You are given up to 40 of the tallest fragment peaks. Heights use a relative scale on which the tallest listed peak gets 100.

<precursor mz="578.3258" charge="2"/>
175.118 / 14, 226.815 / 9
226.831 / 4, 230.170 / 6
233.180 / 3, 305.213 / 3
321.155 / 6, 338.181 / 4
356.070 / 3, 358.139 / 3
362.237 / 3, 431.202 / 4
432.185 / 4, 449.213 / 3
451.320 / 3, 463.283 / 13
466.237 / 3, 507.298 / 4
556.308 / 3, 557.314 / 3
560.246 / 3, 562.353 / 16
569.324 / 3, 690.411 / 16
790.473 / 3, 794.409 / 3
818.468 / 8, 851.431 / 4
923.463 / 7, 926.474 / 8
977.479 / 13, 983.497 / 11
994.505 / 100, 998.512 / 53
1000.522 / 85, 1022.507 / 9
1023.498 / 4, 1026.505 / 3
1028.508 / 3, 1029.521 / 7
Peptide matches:
* [TMTpro]-GTVQQYR | 99%
PTMs: a TMTpro tag on the N-terminus
Share of listed intensity explained: 22%
Bonds covered: 6 of 6
Residues the ladder does not order: none
Fragment matches:
175.118: y1
305.213: whole tag
321.155: y2-NH3
338.181: y2
362.237: b1
449.213: y3-NH3
463.283: b2
466.237: y3
562.353: b3
569.324: p-H2O(2+)
690.411: b4
790.473: a5
794.409: y6
818.468: b5

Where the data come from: The digestion used trypsin. The mass spectrometer was Orbitrap Fusion Lumos.